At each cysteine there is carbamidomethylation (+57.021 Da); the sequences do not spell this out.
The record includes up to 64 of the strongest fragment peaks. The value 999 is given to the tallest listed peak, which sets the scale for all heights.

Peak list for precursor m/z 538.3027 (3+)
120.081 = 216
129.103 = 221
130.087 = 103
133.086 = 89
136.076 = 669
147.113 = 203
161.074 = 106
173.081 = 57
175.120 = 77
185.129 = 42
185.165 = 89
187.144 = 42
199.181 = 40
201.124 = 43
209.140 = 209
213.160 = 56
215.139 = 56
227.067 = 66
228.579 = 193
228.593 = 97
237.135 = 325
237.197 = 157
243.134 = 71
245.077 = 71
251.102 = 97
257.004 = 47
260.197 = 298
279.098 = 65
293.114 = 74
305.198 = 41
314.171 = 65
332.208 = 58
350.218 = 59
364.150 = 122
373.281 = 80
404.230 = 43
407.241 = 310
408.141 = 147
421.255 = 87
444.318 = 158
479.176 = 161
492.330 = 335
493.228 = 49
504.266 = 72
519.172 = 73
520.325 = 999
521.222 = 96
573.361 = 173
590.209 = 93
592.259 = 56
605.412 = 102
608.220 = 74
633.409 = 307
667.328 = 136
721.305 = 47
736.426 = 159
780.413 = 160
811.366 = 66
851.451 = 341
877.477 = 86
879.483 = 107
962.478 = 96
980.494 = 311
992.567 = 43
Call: HVLGLIEDYEALLK
Reliability: 99%
Mods: none
Theoretical neutral mass: 1611.8872 Da
Error: -0.6 ppm
Bond coverage: 12 of 13
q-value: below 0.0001
Protein: CDK5 regulatory subunit-associated protein 2 (CDK5RAP2, Q96SN8)
Protein positions: 1726-1739
Species: Homo sapiens
Precursor neutral mass: 1611.886 Da
Assignments: {"y1": 147.113, "y2": 260.197, "y3": 373.281, "y3^2": 187.144, "y4": 444.318, "y5": 573.361, "y6": 736.426, "y7": 851.451, "y8": 980.494, "b2": 237.135, "b3": 350.218, "b4": 407.241, "b5": 520.325, "b6": 633.409, "b8": 877.477, "y1-H2O": 129.103, "y1-NH3": 130.087, "y8-H2O": 962.478, "b3-H2O": 332.208, "a2": 209.140, "a5": 492.330, "a6": 605.412, "internal-AL": 185.129, "internal-VL-CO": 185.165, "internal-VL": 213.160, "internal-IE-CO": 215.139, "internal-ED-H2O": 227.067, "internal-IE": 243.134, "internal-ED": 245.077, "internal-DY-CO": 251.102, "internal-DY": 279.098, "internal-YE": 293.114, "internal-EAL": 314.171, "internal-YEA": 364.150, "internal-EDY": 408.141, "internal-DYEA": 479.176, "internal-IEDY": 521.222, "imm(Y)": 136.076}

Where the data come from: Source organism: Homo sapiens. The study characterises the protein content of stress granules in a neural human cell model carrying wild-type FUS or the ALS-linked FUS P525L mutant. Stress granules induced by arsenite were immunoprecipitated through GFP-tagged G3BP1, with beads-only controls, in triplicate. The sample: material: stress granule immunoprecipitate; genotype: FUS wild type; treatment: anti-GFP pull-down (GFP-G3BP1); stress: sodium arsenite 0.5 mM. The protease here was trypsin. Acquisition: HCD on Orbitrap Exploris 480.